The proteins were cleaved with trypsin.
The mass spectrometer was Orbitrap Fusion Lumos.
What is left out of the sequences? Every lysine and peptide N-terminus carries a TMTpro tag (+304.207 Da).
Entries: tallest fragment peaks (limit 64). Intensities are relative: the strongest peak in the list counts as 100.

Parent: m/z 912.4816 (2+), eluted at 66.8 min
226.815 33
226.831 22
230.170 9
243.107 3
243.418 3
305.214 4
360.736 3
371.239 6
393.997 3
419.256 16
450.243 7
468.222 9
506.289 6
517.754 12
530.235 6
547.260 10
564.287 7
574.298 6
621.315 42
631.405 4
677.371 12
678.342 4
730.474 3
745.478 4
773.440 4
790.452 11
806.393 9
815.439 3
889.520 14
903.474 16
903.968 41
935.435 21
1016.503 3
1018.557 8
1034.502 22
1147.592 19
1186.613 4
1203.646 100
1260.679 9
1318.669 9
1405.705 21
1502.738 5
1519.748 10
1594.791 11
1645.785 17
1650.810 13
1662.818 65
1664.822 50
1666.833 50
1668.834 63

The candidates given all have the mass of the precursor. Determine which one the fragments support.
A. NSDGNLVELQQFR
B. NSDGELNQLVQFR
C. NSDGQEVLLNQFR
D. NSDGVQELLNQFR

(C)
How many b and y ions does each candidate match? 8 for A, 10 for B, 18 for C and 14 for D.

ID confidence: near certain
Explained peaks: internal NQ = 243.107; cleaved tag = 305.214; b1 = 419.256; y3 = 450.243; b2 = 506.289; y4-NH3 = 547.260; y4 = 564.287; b3 = 621.315; y5 = 677.371; b4 = 678.342; y6 = 790.452; b5 = 806.393; y7 = 889.520; parent-H2O^2+ = 903.474; parent-NH3^2+ = 903.968; b6 = 935.435; b7-H2O = 1016.503; y8 = 1018.557; b7 = 1034.502; b8 = 1147.592; y10-NH3 = 1186.613; y10 = 1203.646; b9 = 1260.679; y11 = 1318.669; y12 = 1405.705